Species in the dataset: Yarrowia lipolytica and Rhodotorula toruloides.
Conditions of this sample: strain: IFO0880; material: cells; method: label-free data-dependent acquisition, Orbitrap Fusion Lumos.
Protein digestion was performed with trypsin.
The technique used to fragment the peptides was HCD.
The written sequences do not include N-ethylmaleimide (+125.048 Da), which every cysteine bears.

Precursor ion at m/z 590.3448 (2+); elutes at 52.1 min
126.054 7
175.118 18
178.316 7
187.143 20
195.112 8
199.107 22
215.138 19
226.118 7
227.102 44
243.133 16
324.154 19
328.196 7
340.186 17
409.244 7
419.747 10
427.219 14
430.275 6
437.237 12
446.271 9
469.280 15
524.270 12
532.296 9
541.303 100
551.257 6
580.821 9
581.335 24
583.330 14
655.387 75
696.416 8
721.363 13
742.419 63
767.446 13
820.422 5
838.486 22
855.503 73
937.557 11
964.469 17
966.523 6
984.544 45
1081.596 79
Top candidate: ELVAALHSALR
Probability: 0.99
PTMs: none; Share of listed intensity explained: 20%; Bonds covered: 7 of 10; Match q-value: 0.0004; Observed mass: 1178.675 Da; Stretches of unproven order: E1-L2, S8-L10
Assigned peaks: {"581.335": "prec-H2O++", "838.486": "y8+", "215.138": "a2+", "175.118": "y1+", "243.133": "b2+", "469.280": "y9++", "583.330": "y5+", "767.446": "y7+", "937.557": "y9+", "419.747": "y8++", "446.271": "y4+", "696.416": "y6+"}